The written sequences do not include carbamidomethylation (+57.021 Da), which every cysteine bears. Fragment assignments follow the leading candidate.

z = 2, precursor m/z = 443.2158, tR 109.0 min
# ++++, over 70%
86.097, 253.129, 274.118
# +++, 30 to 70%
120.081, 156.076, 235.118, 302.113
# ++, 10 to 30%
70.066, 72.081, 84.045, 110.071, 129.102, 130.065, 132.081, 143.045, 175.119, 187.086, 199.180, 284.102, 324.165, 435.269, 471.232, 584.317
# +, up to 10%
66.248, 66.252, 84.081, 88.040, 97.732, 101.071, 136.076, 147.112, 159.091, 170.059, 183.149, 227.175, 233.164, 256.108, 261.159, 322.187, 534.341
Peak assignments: {"y1 +H": 156.076, "y2 +P": 253.129, "y3 +A": 324.165, "y4 +F": 471.232, "y5 +L": 584.317, "b2 +DW": 302.113, "y2-H2O": 235.118, "b2-H2O": 284.102, "a1": 88.040, "a2": 274.118, "LF-CO internal": 233.164, "LF internal": 261.159, "imm(P)": 70.066, "imm(L/I)": 86.097, "imm(H)": 110.071, "imm(F)": 120.081, "imm(W)": 159.091}
Call: DWLFAPH
Match confidence: near certain, 99%
Alternative assignments: none found
PTMs: none
Error: -1.2 ppm
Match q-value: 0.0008

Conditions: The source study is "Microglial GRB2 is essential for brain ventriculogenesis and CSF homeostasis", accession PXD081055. The sample was obtained from Mus musculus. Protease: trypsin. Instrument: Q Exactive Plus; fragmentation: HCD.